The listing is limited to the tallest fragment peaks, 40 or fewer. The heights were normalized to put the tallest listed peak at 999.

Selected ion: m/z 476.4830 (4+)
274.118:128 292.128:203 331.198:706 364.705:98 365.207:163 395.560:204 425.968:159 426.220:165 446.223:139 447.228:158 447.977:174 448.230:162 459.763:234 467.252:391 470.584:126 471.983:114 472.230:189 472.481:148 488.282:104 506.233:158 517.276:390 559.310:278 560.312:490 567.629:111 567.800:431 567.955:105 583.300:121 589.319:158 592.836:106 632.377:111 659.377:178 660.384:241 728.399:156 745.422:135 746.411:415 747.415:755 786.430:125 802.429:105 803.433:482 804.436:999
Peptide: DSHDKWTDVVRPYER (prob. 0.90)
Modifications: none; Calculated mass: 1901.9020 Da; Mass error: +0.5 ppm; Intensity explained: 22%; Backbone bonds with an ion: 5 of 14; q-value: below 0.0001; Organism: Myxococcus xanthus; Neutral mass: 1901.903 Da
Peak annotations:
274.118 128 ?
292.128 203 b5^2
331.198 706 ?
364.705 98 ?
365.207 163 ?
395.560 204 ?
425.968 159 y13^4
426.220 165 y13^4 iso1
446.223 139 ?
447.228 158 ?
447.977 174 ?
448.230 162 ?
459.763 234 y7^2
467.252 391 ?
470.584 126 ?
471.983 114 p-H2O^4
472.230 189 p-NH3^4
472.481 148 p-NH3^4 iso1
488.282 104 ?
506.233 158 ?
517.276 390 y8^2
559.310 278 ?
560.312 490 ?
567.629 111 ?
567.800 431 y9^2
567.955 105 ?
583.300 121 ?
589.319 158 ?
592.836 106 ?
632.377 111 ?
659.377 178 ?
660.384 241 ?
728.399 156 ?
745.422 135 ?
746.411 415 ?
747.415 755 ?
786.430 125 ?
802.429 105 y6-NH3
803.433 482 ?
804.436 999 ?

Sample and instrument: Sample organism: Myxococcus xanthus DK 1622. Conditions of this sample: strain: DK1622 background; material: cells. Enzyme used for proteolysis: trypsin. Recorded with HCD fragmentation (instrument: Orbitrap Exploris 480).